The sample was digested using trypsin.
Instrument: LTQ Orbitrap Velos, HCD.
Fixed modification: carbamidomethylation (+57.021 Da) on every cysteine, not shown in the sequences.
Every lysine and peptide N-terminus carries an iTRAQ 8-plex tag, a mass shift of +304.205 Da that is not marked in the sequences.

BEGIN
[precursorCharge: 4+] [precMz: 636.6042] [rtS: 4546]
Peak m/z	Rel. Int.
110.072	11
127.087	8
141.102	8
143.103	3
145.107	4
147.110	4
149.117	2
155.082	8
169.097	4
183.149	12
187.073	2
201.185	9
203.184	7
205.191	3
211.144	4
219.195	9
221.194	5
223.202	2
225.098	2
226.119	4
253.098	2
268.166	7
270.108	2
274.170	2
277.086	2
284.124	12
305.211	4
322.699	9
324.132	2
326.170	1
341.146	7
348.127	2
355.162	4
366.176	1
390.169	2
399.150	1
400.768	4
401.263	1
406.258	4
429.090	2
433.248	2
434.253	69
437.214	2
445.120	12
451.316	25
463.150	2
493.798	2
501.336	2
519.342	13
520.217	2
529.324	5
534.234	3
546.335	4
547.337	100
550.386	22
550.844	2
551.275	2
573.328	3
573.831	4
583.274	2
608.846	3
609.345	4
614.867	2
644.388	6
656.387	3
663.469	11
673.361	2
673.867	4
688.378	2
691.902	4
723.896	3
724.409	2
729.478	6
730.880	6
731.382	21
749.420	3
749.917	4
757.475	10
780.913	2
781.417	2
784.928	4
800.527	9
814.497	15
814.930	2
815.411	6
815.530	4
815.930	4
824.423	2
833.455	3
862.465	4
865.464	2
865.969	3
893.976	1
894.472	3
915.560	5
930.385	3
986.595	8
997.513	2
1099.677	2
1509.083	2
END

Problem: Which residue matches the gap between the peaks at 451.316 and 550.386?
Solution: Taking the difference yields 99.070, in agreement with valine (V), residue mass 99.068.

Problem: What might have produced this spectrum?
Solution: ELPLGPADAM[Oxidation]ELADHLVK [near certain]

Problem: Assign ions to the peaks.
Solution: 547.34 (b2) | 434.25 (b1) | 451.32 (y1) | 550.39 (y2) | 814.50 (b5) | 519.34 (a2) | 183.15 (internal LP-CO) | 284.12 (internal PAD) | 663.47 (y3) | 110.07 (imm. H) | 757.48 (b4) | 800.53 (y4) | 127.09 (internal GP-CO) | 155.08 (internal GP) | 141.10 (internal PA-CO) | 986.60 (y6) | 268.17 (internal PLG) | 341.15 (internal GPAD) | 729.48 (a4) | 644.39 (b3) | 915.56 (y5) | 529.32 (b2-H2O) | 169.10 (internal PA) | 355.16 (internal PADA) | 406.26 (a1) | 305.21 (intact tag) | 691.90 (y10-CH4SO^2) | 749.92 (y11-CH4SO^2+i) | 400.77 (y4^2) | 211.14 (internal LP) | 226.12 (internal GPA) | 865.97 (y13^2+i) | 894.47 (y14^2+i) | 749.42 (y11-CH4SO^2) | 656.39 (y9-CH4SO^2) | 833.46 (y13-CH4SO^2) | 723.90 (y10^2) | 277.09 (internal M[Oxidation]E) | 324.13 (internal ADH) | 781.42 (y11^2) | 997.51 (b16^2) | 865.46 (y13^2) | 437.21 (internal LADH) | 688.38 (y9^2) | 493.80 (y6^2) | 1099.68 (y7) | 724.41 (y10^2+i) | 187.07 (internal AD) | 463.15 (internal DAM[Oxidation]E) | 551.28 (internal PLGPAD) | 348.13 (internal AM[Oxidation]E) | 225.10 (internal DH-CO) | 614.87 (y8^2) | 253.10 (internal DH) | 390.17 (internal M[Oxidation]EL) | 366.18 (internal DHL) | 893.98 (y14^2) | 401.26 (y4^2+i)

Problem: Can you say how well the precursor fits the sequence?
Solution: Since the calculated m/z is 636.6054, the error works out to -1.9 ppm.

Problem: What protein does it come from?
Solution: Integrator complex subunit 1 (Ints1, F1M8D7, Rattus norvegicus), residues 693 to 710; number of other genes with the same peptide: 1.

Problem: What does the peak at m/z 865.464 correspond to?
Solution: That's y13^2 at m/z 865.464, in other words the last 13 residues (PADAMELADHLVK), charge 2+.

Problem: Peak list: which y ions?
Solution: y1, y2, y3, y4, y5, y6, y7, y8, y9, y10, y11, y13 and y14.